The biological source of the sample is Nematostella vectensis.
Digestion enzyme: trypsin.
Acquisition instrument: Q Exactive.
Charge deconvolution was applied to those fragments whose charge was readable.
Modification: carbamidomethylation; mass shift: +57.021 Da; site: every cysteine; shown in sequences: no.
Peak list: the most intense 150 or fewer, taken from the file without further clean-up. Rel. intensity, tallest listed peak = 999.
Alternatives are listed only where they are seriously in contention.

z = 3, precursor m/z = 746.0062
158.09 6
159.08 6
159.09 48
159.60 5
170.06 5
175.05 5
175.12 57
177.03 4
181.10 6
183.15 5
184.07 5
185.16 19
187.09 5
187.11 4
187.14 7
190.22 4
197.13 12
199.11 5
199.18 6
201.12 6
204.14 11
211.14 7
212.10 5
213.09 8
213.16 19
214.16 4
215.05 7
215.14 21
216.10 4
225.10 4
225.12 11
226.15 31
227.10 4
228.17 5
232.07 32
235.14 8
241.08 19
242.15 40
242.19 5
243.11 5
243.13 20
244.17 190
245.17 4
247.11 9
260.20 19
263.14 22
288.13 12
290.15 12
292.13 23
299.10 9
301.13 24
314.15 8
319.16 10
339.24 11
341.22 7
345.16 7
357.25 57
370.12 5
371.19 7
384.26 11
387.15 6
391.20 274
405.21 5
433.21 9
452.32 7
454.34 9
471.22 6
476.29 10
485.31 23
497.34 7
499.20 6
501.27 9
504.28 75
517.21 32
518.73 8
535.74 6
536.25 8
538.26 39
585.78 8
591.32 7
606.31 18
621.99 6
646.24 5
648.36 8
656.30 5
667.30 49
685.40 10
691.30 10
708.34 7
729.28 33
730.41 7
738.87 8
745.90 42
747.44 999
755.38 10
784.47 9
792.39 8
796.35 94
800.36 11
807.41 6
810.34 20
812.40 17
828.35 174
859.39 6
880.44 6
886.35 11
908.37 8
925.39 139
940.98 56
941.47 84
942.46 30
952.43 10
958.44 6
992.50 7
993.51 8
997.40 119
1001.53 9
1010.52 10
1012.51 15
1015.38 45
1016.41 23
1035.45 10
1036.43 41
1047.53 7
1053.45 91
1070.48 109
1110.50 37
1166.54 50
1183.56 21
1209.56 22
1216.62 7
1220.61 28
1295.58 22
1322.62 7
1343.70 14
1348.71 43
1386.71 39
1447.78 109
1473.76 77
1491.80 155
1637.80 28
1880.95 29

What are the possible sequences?
YHSEPDVIEIQEEEFTDR
Conf.: firm, 99%
Alternatives: nothing close

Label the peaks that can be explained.
- 158.09: y1-NH3
- 175.12: y1
- 290.15: y2
- 301.13: b2
- 371.19: internal EIQ
- 387.15: internal QEE
- 391.20: y3
- 471.22: b8^2+
- 499.20: b4-H2O
- 517.21: b4
- 535.74: b9^2+
- 538.26: y4
- 667.30: y5
- 729.28: b6
- 796.35: y6
- 800.36: a7
- 810.34: b7-H2O
- 828.35: b7
- 908.37: y7-NH3
- 925.39: y7
- 1035.45: y8-H2O
- 1036.43: y8-NH3
- 1053.45: y8
- 1070.48: b9
- 1166.54: y9
- 1183.56: b10
- 1295.58: y10

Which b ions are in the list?
b2, b4, b6, b7, b8, b9 and b10.

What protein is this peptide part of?
DNA replication licensing factor MCM2 (NEMVEDRAFT_v1g191344, A7SMI2), residues 770 to 787.

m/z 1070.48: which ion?
That peak, m/z 1070.48, is b9: the first 9 residues (YHSEPDVIE), charge 1+.

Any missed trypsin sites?
No.